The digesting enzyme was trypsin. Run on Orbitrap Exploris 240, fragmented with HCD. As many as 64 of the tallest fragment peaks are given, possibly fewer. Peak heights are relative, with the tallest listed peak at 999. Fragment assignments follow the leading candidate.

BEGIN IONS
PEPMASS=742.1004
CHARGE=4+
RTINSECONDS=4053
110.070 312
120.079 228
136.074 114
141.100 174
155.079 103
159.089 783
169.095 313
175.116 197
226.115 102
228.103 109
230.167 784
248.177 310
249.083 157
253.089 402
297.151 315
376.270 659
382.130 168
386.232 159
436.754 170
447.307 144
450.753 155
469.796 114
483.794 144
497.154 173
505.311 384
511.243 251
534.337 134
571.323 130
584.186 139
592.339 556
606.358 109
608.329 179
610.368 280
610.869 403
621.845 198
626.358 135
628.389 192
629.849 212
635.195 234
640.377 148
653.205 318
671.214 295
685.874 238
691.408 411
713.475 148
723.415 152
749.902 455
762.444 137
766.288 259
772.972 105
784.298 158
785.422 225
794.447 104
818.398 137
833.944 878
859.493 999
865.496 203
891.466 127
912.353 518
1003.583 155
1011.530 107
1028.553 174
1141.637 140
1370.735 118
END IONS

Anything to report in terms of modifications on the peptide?
Yep: a TMT 6/10/11-plex tag on K22.

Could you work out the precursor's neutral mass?
With 1.00728 as the proton mass, (m/z − 1.00728) × 4 = 2964.372 Da.

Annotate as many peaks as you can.
175.12: y1
865.50: y5
1028.55: y6
1141.64: y7
571.32: y7²⁺
621.85: y8²⁺
1370.74: y9
685.87: y9²⁺
749.90: y10²⁺
785.42: y11²⁺
833.94: y12²⁺
253.09: b2
382.13: b3
497.15: b4
249.08: b4²⁺
584.19: b5
671.21: b6
784.30: b7
912.35: b8
1011.53: y6-NH3
653.21: b6-H2O
766.29: b7-H2O
141.10: int PA-CO
169.10: int PA
297.15: int PAQ
110.07: imm H
120.08: imm F
136.07: imm Y
159.09: imm W
230.17: tag ion

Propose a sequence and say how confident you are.
DHEDSSLQWSNPAQQTLYFGEK[TMT6plex]R (very high, 99%)

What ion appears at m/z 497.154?
That peak, m/z 497.154, is b4: the first 4 residues (DHED), charge 1+.

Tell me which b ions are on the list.
b2, b3, b4, b5, b6, b7 and b8.